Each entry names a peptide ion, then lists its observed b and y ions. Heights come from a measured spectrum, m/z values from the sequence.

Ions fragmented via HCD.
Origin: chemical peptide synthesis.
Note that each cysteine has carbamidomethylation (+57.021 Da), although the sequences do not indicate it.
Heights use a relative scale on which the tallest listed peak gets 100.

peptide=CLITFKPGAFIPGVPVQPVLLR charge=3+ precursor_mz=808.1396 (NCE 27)
175.119 3 y1
274.122 21 b2
288.203 1 y2
387.206 11 b3
461.298 43 y8(2+)
488.254 5 b4
494.768 1 b9(2+)
510.832 4 y9(2+)
568.302 11 b10(2+)
587.869 50 y11(2+)
597.408 15 y5
624.844 6 b11(2+)
635.322 5 b5
644.411 3 y12(2+)
673.370 1 b12(2+)
701.881 4 b13(2+)
725.467 9 y6
763.417 5 b6
824.535 4 y7
830.501 1 y16(2+)
894.548 2 y17(2+)
921.588 100 y8
968.083 2 y18(2+)
988.528 4 b9
1018.606 4 y19(2+)
1020.656 2 y9
1075.148 6 y20(2+)
1077.678 6 y10
1135.597 16 b10
1174.731 48 y11
1248.681 29 b11
1402.755 2 b13
1501.824 6 b14

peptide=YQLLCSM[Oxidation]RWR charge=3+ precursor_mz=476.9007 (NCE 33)
175.119 26 y1
259.153 1 y3(2+)
292.129 33 b2
332.671 1 y4(2+)
361.198 7 y2
376.187 3 y5(2+)
405.213 3 b3
456.202 12 y6(2+)
512.744 29 y7(2+)
569.286 100 y8(2+)
633.316 36 y9(2+)

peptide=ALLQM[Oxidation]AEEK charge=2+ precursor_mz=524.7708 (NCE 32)
147.113 12 y1
185.128 100 b2
276.155 20 y2
298.213 11 b3
376.168 13 y6(2+)
405.198 7 y3
426.271 2 b4
432.710 46 y7(2+)
476.235 19 y4
489.252 7 y8(2+)
573.307 1 b5
623.271 47 y5
644.344 1 b6
751.329 50 y6
773.386 2 b7
864.413 69 y7
902.429 1 b8
977.497 2 y8